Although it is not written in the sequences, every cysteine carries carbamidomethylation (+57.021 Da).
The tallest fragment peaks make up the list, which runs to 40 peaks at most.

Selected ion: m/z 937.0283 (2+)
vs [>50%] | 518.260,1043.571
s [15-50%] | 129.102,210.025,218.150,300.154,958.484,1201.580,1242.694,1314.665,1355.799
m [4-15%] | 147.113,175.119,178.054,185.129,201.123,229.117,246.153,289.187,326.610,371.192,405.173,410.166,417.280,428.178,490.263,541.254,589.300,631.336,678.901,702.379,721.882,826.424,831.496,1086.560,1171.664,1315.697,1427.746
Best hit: AIDAFLAKPDAETLKAAK
Est. probability: 0.99
Could also be: n/a
Mods: none; Molecular formula: C85H141N21O26; Calculated mass: 1872.0357 Da; Error: +3.4 ppm; Intensity explained: 63%; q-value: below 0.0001; From protein: Insulin-cleaving metalloproteinase outer membrane protein (icmP, Q9HW32); Position in protein: 83-100; Taxon: Pseudomonas aeruginosa; Neutral mass: 1872.042 Da; Order not shown by the fragments: A1-I2, P9-D10, A11-L14
Labelled peaks: 147.113: y1; 218.150: y2; 289.187: y3; 417.280: y4; 831.496: y8; 1043.571: y10; 1171.664: y11; 1242.694: y12; 1355.799: y13; 185.129: b2; 300.154: b3; 371.192: b4; 518.260: b5; 631.336: b6; 702.379: b7; 129.102: y1-H2O; 201.123: y2-NH3; 490.263: a5; 229.117: ID internal

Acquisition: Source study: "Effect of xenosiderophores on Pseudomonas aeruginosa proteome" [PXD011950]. Source species: Pseudomonas aeruginosa PAO1. Sample conditions: strain: PAO1; material: cell lysate; medium: iron-starvation medium. Protease for the digest: trypsin. The mass spectrometer was Q Exactive.